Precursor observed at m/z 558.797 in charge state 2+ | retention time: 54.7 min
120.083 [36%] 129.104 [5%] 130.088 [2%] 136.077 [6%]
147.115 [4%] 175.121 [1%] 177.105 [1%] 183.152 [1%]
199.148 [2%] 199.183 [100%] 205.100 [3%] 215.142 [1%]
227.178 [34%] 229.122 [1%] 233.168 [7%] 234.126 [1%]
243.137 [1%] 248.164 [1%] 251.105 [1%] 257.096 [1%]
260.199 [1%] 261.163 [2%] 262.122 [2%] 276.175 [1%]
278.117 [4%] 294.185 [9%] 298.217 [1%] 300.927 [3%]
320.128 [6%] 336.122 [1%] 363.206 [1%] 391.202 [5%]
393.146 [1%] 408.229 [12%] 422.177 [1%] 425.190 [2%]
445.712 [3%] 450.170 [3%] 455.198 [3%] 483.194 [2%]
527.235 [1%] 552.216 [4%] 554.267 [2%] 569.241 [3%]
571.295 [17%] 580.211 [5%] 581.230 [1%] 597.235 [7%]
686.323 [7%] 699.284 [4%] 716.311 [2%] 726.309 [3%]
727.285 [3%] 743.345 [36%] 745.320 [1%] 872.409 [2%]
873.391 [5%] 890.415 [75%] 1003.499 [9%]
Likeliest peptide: LLFGDYNFK
Confidence: 99%
Elemental formula: C55H77N11O14
Calculated mass: 1115.5651 Da
Cleavages seen: 8 of 8
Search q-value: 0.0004
Measured neutral mass: 1115.579 Da
Order taken from the database: none
Peak identities: 120.083 [Imm-F], 129.104 [y1-H2O], 130.088 [y1-NH3], 136.077 [Imm-Y], 147.115 [y1], 177.105 [internal FG-CO], 199.183 [a2], 205.100 [internal FG], 227.178 [b2], 233.168 [internal LF-CO], 234.126 [internal NF-CO], 261.163 [internal LF], 262.122 [internal NF], 276.175 [y2-H2O], 278.117 [internal YN], 294.185 [y2], 320.128 [internal FGD], 336.122 [internal GDY], 391.202 [y3-NH3], 393.146 [internal DYN], 408.229 [y3], 425.190 [internal YNF], 445.712 [y7(2+)], 450.170 [internal GDYN], 483.194 [internal FGDY], 554.267 [y4-NH3], 571.295 [y4], 686.323 [y5], 743.345 [y6], 872.409 [y7-H2O], 873.391 [y7-NH3], 890.415 [y7], 1003.499 [y8]

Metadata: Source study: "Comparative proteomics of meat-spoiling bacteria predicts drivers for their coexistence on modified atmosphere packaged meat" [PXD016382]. Enzyme: trypsin. Data were collected with HCD fragmentation on Q Exactive HF-X.